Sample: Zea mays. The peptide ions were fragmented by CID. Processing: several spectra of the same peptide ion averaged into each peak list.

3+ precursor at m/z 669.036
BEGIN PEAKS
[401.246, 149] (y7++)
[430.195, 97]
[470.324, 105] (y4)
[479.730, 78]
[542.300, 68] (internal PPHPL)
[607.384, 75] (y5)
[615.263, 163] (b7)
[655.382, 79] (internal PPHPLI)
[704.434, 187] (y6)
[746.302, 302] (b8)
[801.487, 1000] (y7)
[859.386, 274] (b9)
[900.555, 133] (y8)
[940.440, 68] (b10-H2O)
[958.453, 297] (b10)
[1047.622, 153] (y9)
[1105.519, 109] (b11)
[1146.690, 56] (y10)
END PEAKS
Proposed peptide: SPTSGGQMLVFVPPHPLIK
Chance of being right: 98%
Chemical formula: C93H149N23O24S | Residues whose order the peaks leave open: S1-Q7, P16-K19